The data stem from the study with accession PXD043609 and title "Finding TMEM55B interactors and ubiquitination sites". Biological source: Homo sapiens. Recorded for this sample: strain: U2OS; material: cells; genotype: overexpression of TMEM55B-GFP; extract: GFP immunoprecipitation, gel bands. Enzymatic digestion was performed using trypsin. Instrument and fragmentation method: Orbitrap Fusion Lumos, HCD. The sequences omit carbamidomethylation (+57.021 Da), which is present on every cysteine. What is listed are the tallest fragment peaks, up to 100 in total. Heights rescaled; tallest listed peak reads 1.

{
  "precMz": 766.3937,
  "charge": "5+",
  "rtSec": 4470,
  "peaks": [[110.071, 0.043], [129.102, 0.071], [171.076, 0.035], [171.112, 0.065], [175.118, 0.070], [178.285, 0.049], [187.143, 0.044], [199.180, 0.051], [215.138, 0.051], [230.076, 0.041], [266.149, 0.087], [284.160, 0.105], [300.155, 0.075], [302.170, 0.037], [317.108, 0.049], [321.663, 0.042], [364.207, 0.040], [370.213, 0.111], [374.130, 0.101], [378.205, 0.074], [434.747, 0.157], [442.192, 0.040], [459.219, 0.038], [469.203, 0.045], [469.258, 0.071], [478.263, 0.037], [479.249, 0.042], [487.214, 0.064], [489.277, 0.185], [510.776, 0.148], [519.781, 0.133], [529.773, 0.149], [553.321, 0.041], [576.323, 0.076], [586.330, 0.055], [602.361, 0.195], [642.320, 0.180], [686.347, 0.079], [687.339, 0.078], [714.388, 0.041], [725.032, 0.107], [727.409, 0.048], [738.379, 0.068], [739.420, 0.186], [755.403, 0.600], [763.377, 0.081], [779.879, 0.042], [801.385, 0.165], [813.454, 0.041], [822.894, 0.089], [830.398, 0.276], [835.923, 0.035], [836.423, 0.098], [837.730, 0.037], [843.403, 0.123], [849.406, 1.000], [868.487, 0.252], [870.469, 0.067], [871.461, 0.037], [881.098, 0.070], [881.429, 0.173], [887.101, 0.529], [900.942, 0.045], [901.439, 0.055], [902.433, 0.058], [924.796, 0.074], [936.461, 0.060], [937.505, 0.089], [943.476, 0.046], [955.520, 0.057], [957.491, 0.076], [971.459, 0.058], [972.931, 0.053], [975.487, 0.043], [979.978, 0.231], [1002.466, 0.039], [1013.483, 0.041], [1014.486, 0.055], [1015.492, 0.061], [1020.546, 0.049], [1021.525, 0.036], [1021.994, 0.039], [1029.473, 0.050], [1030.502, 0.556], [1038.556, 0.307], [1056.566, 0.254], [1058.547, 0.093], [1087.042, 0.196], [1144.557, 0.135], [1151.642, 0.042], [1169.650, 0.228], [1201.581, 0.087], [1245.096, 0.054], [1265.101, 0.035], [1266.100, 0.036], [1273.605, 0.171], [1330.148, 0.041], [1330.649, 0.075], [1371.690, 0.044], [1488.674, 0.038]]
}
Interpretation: KVDQNGIISTLLGSNDLTSARPLTCDTSMHISQVR, probability 99%
Modifications: only the fixed ones
Molecular formula: C159H271N49O56S2
Calculated mass: 3826.9306 Da
Precursor error: +0.4 ppm
Share of listed intensity explained: 79%
Backbone bonds with an ion: 22 of 34
From protein: Teneurin-3 (TENM3, Q9P273)
Location: 1307-1341
Species: Homo sapiens
Neutral mass: 3826.932 Da
Residues whose order the peaks leave open: K1-G6, P22-D26, S28-M29, S32-V34
Annotation: 849.41 = y_23^3; 755.40 = b_7; 1030.50 = y_18^2; 887.10 = y_24^3; 1038.56 = b_10-H2O; 830.40 = y_22^3; 1056.57 = b_10; 868.49 = b_8; 979.98 = y_17^2; 1169.65 = b_11; 1087.04 = y_19^2; 602.36 = y_5; 739.42 = y_6; 489.28 = y_4; 642.32 = b_6; 1273.61 = y_23^2; 801.39 = y_21^3; 434.75 = b_8^2; 529.77 = y_9^2; 1144.56 = y_20^2; 519.78 = b_10-H2O^2; 370.21 = y_6^2; 725.03 = y_19^3; 284.16 = int. IST-H2O; 374.13 = int. GSND; 1058.55 = y_9; 937.51 = b_9-H2O; 822.89 = y_14^2; 1201.58 = y_21^2; 763.38 = y_20^3; 687.34 = y_18^3; 576.32 = b_11-H2O^2; 957.49 = y_8; 1330.65 = y_24^2+i; 378.21 = b_7^2; 924.80 = y_25^3; 469.26 = b_9-H2O^2; 175.12 = y_1; 738.38 = b_7-NH3; 171.11 = int. GI; 936.46 = y_16^2; 971.46 = y_17-NH3^2; 955.52 = b_9; 901.44 = y_15^2+i; 1245.10 = y_22^2; 215.14 = int. TL; 317.11 = int. SND; 727.41 = a_7; 900.94 = y_15^2; 187.14 = int. TL-CO; 110.07 = immonium H; 479.25 = y_8^2; 1151.64 = b_11-H2O; 321.66 = b_6^2; 230.08 = int. ND; 1330.15 = y_24^2; 1021.99 = y_18-NH3^2; 302.17 = int. IST; 478.26 = b_9^2; 1265.10 = y_23-NH3^2